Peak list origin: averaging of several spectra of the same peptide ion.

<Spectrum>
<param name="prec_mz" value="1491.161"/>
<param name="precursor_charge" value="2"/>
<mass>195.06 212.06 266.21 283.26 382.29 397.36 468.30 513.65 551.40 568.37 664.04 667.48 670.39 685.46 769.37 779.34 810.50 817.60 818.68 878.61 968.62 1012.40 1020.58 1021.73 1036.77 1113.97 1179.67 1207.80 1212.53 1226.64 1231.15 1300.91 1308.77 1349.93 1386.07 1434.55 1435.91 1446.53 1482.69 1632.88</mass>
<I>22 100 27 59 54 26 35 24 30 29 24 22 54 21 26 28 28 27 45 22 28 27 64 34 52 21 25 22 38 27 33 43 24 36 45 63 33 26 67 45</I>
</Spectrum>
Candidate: NPAVWLEGSGGSGHNGSSSDTSQVSDAYSK - high
Elemental formula: C123H185N37O50
Bond coverage: 12 of 29
Order taken from the database: L6-E7, G8-G13, N15-Q23, S25-D26, Y28-K30
Annotation: 195.06 -> b2-NH3, 212.06 -> b2, 266.21 -> b3-NH3, 283.26 -> b3, 382.29 -> b4, 397.36 -> y3, 468.30 -> y4, 551.40 -> b5-NH3, 568.37 -> b5, 670.39 -> y6, 769.37 -> y7, 810.50 -> b7, 1207.80 -> y25^2, 1212.53 -> b13, 1300.91 -> y26^2, 1386.07 -> y28^2, 1434.55 -> y29^2, 1632.88 -> y16

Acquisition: Species: Zea mays. Ions fragmented via HCD. Expect fragment mass errors of up to 0.5 m/z.